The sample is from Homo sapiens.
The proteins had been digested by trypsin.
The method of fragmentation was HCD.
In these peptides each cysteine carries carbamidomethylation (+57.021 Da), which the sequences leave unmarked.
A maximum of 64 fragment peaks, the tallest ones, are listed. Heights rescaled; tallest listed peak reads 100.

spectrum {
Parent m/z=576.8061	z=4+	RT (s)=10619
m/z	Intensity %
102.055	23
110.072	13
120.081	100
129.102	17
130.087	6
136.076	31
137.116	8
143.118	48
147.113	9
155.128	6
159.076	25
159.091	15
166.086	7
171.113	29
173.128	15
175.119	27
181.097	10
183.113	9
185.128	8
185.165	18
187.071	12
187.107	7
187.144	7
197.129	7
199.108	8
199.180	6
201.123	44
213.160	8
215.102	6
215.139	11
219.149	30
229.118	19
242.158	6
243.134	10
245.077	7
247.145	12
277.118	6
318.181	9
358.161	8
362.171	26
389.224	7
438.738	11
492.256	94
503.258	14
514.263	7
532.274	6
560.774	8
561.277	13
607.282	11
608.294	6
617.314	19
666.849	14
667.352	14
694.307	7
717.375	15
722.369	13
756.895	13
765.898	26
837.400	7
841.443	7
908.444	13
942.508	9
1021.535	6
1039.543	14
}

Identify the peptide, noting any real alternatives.
AVFVDLEPTVIDEIRN[Deamidated]GPYR
Assignment confidence: near certain

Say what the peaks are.
Imm-E = 102.055, Imm-F = 120.081, Imm-Y = 136.076, a2 = 143.118, b2 = 171.113, internal TV-CO = 173.128, y1 = 175.119, internal PT-H2O = 181.097, internal TV-H2O = 183.113, internal VI-CO = 185.165, internal VD-CO = 187.107, internal PT = 199.108, internal TV = 201.123, internal VI = 213.160, internal VD = 215.102, internal LE-CO = 215.139, internal VF-CO = 219.149, internal DL = 229.118, internal LE = 243.134, internal DE = 245.077, internal VF = 247.145, b3 = 318.181, internal DLE = 358.161, internal FVD = 362.171, y7++ = 438.738, y4 = 492.256, y8++ = 503.258, b5-H2O = 514.263, b5 = 532.274, y9++ = 560.774, y5 = 607.282, y10++ = 617.314, y11++ = 666.849, y11++ M+1 = 667.352, y12++ = 717.375, y13-H2O++ = 756.895, y13++ = 765.898

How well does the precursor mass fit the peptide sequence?
Calculated m/z 576.8022 implies an error of +6.7 ppm.